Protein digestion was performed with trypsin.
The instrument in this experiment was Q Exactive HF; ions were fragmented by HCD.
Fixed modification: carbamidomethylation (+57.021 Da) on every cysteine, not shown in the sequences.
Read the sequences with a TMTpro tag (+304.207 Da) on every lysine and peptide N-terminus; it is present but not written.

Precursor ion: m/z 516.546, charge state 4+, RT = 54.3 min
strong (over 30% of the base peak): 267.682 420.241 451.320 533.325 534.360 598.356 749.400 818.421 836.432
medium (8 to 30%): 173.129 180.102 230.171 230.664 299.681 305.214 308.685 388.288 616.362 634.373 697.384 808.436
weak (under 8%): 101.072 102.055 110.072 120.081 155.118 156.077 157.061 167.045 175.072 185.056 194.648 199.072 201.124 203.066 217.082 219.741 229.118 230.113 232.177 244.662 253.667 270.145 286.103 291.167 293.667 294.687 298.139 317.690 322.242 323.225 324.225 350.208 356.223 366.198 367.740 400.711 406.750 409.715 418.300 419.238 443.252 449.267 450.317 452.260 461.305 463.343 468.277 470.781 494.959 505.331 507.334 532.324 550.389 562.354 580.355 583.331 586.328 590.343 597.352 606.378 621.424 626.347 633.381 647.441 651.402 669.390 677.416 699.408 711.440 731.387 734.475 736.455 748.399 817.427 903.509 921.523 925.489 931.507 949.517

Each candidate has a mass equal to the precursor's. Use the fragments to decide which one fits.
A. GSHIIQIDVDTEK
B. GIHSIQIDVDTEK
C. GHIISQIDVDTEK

Choice A (GSHIIQIDVDTEK). Matching b and y ions: 11 for A, 8 for B and 6 for C.

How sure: almost certain
Assigned peaks: imm Q at 101.072, imm E at 102.055, imm H at 110.072, b3^2+ at 293.667, whole tag at 305.214, b4^2+ at 350.208, b5^2+ at 406.750, b2 at 449.267, y1 at 451.320, b6^2+ at 470.781, y2-H2O at 562.354, y2 at 580.355, b3 at 586.328, y8^2+ at 626.347, b9^2+ at 634.373, b4 at 699.408
Probable second peptide in the scan: DLTDSLM[Oxidation]K, charge 3, m/z 516.29; its peaks: b2 at 533.325, y2 at 598.356, y3 at 711.440, b4 at 749.400, b5 at 836.432, b6 at 949.517